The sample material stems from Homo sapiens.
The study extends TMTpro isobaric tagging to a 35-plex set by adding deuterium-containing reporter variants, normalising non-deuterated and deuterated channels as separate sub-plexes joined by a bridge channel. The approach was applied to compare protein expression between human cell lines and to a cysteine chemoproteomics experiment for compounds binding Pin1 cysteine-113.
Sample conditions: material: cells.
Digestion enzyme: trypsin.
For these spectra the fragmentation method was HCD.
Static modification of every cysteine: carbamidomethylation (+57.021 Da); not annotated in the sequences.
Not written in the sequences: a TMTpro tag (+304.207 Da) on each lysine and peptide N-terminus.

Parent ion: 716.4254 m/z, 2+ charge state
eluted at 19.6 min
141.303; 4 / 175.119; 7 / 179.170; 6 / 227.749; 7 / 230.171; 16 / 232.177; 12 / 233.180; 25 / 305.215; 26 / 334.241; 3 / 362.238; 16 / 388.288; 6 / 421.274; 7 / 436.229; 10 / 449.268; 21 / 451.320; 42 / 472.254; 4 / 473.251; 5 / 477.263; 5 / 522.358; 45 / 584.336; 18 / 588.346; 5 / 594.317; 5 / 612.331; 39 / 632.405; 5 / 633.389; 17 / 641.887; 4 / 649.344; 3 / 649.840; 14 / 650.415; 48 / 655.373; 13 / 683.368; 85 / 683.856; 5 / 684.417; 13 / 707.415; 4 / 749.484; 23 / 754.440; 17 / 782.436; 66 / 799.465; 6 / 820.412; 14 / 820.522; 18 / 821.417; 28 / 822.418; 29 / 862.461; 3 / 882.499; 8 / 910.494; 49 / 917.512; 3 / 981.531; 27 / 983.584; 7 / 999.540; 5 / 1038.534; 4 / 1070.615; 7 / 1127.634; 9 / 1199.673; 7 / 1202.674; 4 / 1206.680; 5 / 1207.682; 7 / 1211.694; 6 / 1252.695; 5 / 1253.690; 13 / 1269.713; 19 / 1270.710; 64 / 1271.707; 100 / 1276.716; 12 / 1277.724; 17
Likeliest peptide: GSYAVQAK [almost certain, 99%]
Mods: only the fixed ones
Molecular formula: C52[13C]14H108N12[15N]4O18
Precursor mass error: -1.1 ppm
Taxon: Homo sapiens
Cleavage: one end was not made by the enzyme
Peak assignments: whole tag (305.215); a1 (334.241); b1 (362.238); a2 (421.274); b2 (449.268); y1 (451.320); y2 (522.358); a3 (584.336); b3-H2O (594.317); b3 (612.331); y3-H2O (632.405); y3-NH3 (633.389); y3 (650.415); a4 (655.373); b4 (683.368); precursor-H2O++ (707.415); y4 (749.484); a5 (754.440); b5 (782.436); y5 (820.522); a6 (882.499); b6 (910.494); b7 (981.531); y6 (983.584); y7 (1070.615)